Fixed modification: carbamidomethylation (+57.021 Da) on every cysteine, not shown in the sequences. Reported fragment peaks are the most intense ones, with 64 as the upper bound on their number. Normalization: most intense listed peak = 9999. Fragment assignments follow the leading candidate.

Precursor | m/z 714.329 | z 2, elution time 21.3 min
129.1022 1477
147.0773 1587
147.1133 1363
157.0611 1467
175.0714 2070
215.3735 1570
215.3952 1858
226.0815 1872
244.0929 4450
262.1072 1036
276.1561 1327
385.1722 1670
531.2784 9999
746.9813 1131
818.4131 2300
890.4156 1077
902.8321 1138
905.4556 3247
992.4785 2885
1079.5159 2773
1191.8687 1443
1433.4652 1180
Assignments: 531.28 y5; 244.09 b3-H2O; 905.46 y9; 992.48 y10; 1079.52 y11; 818.41 y8; 175.07 b2; 385.17 PSAE internal; 147.08 a2; 129.10 y1-H2O; 157.06 b2-H2O; 147.11 y1; 276.16 y2; 262.11 b3
Best candidate: SSSSSSSSSIPSAEK
Posterior probability: 99%
Modified residues: none | Chemical formula: C55H94N16O28 | Calculated mass: 1426.6423 Da | Explained intensity: 77% | Backbone bonds with an ion: 9 of 14 | Protein match: Myosin phosphatase Rho-interacting protein (MPRIP, Q6WCQ1) | Precursor neutral mass: 1426.643 Da | Specificity: one end was not made by the enzyme

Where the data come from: In terms of species, the sample is from Homo sapiens. Recorded for this sample: strain: Saos-2; material: cells; genotype: adenoviral overexpression of DNp73beta; extract: co-immunoprecipitate. The protease here was trypsin. Measured on Q Exactive HF (HCD).